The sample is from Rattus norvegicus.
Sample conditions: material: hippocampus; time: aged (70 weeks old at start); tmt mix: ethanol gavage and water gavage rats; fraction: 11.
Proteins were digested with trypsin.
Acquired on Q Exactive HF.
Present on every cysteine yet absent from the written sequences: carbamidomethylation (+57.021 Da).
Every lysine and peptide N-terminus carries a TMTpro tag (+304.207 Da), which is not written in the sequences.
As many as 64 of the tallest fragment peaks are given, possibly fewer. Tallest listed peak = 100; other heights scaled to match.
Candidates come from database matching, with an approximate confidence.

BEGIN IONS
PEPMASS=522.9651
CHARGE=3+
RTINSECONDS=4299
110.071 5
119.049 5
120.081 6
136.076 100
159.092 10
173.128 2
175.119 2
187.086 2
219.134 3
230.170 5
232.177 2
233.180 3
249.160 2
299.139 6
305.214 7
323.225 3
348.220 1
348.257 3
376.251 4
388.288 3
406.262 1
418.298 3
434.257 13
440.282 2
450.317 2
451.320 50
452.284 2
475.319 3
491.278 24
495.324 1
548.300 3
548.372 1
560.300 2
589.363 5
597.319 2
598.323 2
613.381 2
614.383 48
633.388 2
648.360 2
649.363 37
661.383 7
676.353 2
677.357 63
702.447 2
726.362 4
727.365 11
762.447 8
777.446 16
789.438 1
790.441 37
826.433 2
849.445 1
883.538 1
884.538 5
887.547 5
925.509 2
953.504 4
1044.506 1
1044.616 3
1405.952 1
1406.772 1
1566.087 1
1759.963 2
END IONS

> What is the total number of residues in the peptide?
7 residues.

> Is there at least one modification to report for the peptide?
No.

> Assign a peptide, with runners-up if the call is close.
EGWLYYK (99%)

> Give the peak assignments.
imm(Y) 136.076
imm(W) 159.092
tag ion 305.214
a1 406.262
b1 434.257
y1 451.320
b2 491.278
y2 614.383
a3 649.363
b3 677.357
a4 762.447
y3 777.446
b4 790.441
a5 925.509
b5 953.504

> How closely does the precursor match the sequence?
That is an error of -0.3 ppm, since the calculated m/z is 522.9652.